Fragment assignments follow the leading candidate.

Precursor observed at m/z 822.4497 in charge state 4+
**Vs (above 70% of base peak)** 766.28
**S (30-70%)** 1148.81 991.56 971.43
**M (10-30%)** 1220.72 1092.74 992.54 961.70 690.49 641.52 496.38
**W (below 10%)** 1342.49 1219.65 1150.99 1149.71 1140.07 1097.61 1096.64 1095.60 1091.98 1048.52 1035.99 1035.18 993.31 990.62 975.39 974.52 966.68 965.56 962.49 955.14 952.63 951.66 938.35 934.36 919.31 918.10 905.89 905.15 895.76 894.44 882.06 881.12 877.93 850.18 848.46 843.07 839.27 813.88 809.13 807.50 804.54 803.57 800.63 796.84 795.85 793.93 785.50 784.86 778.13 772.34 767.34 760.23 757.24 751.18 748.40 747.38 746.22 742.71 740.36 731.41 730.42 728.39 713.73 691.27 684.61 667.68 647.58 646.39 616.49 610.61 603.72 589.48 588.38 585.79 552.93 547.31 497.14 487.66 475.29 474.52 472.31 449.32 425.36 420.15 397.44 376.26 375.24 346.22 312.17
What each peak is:
| m/z | ion |
|---|---|
| 376.26 | y1 |
| 475.29 | y2 |
| 496.38 | y7(2+) |
| 552.93 | y8(2+) |
| 589.48 | y3 |
| 646.39 | y4 |
| 647.58 | y4 13C |
| 747.38 | y5 |
| 748.40 | y5 13C |
| 804.54 | b3-NH3 |
| 848.46 | b11(2+) |
| 894.44 | y6 |
| 905.15 | b12(2+) |
| 961.70 | b13(2+) |
| 991.56 | y7 |
| 992.54 | y7 13C |
| 1035.18 | b14(2+) |
| 1091.98 | b15(2+) |
| 1148.81 | b16(2+) |
Best hit: [+229.1629]-SK[+229.1629]FVESDADEELLFNIPFTGNVK[+229.1629] 99%
Mods: a TMT 6/10/11-plex tag on the N-terminus, a TMT 6/10/11-plex tag on K2 and a TMT 6/10/11-plex tag on K23
Formula: C142[13C]12H239N30[15N]3O45
Theoretical neutral mass: 3285.7741 Da
Precursor error: -1.4 ppm
Bonds covered: 12 of 22
Source protein: PITH domain-containing protein 1 (PITHD1, Q9GZP4)
Residues whose order the peaks leave open: S1-E11

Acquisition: In terms of species, the sample is from Homo sapiens. The sample: fraction: 17. Protease: trypsin. Instrument and fragmentation method: Orbitrap Fusion Lumos, CID. The fragment scans are low resolution (about ±0.5 m/z).